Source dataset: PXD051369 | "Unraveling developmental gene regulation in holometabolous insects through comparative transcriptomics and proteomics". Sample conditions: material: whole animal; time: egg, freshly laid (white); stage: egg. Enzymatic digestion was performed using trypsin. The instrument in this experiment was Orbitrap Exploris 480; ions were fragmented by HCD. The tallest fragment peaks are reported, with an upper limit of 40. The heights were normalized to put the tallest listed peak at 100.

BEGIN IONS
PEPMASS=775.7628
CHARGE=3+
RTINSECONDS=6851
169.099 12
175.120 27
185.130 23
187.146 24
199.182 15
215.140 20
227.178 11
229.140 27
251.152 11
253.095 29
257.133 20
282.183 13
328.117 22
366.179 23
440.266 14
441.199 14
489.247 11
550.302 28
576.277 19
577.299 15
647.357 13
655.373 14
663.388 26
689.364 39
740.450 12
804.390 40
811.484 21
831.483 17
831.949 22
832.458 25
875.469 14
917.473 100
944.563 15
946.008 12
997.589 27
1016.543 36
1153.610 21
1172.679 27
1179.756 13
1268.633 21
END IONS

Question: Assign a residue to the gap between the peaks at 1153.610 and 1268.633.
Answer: A difference of 115.023 is observed; it matches aspartate (D), residue mass 115.027.

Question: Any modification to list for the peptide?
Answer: No modifications to list.

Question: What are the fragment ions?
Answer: 169.10 (PA internal), 175.12 (y1), 185.13 (b2), 199.18 (II-CO internal), 227.18 (II internal), 251.15 (LH internal), 253.10 (HD internal), 282.18 (LPA internal), 366.18 (LHD internal), 489.25 (y4), 550.30 (b5), 576.28 (y5), 647.36 (PAIIDH internal), 655.37 (b12²⁺), 663.39 (b6), 689.36 (y6), 804.39 (y7), 831.48 (b8), 831.95 (y15²⁺), 917.47 (y8), 944.56 (b9), 946.01 (y17²⁺), 1016.54 (y9), 1153.61 (y10), 1172.68 (b11), 1268.63 (y11)

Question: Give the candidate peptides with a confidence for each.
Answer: IALHDLPAIIDHVLDISGQER
Estimated confidence: firm, 99%
Close rivals: none